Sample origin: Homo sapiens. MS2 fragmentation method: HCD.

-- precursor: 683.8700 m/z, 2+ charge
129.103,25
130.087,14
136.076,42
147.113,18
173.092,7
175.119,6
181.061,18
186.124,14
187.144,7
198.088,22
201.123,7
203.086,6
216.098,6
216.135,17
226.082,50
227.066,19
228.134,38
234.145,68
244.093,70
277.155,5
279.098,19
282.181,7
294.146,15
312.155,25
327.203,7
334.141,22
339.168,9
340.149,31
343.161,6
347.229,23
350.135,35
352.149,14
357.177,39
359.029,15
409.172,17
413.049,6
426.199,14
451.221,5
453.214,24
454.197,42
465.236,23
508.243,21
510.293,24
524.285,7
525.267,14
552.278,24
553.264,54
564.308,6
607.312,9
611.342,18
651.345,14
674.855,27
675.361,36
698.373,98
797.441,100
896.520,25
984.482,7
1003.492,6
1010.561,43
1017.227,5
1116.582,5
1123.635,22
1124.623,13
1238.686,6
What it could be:
1. QDINVVSTYISK (0.90)
Modified residues: none
Molecular formula: C60H99N15O21
Precursor error: +8.4 ppm
Share of listed intensity explained: 75%
Bonds covered: 9 of 11
From protein: 5'-nucleotidase (NT5E, P21589)
Measured neutral mass: 1365.725 Da
Order not shown by the fragments: Q1-D2, N4-V5
Fragment assignments:
147.113 → y(1)
234.145 → y(2)
347.229 → y(3)
510.293 → y(4)
611.342 → y(5)
698.373 → y(6)
797.441 → y(7)
1010.561 → y(9)
1123.635 → y(10)
244.093 → b(2)
357.177 → b(3)
129.103 → y(1)-H2O
130.087 → y(1)-NH3
216.135 → y(2)-H2O
226.082 → b(2)-H2O
227.066 → b(2)-NH3
339.168 → b(3)-H2O
340.149 → b(3)-NH3
453.214 → b(4)-H2O
454.197 → b(4)-NH3
552.278 → b(5)-H2O
553.264 → b(5)-NH3
651.345 → b(6)-H2O
216.098 → a(2)
674.855 → precursor-H2O(2+)
201.123 → int. IS
228.134 → int. IN
277.155 → int. YI
327.203 → int. INV
334.141 → int. STY-H2O
343.161 → int. DIN
352.149 → int. STY
451.221 → int. VSTY
465.236 → int. STYI
136.076 → Y immonium
675.361 → precursor-H2O(2+)+i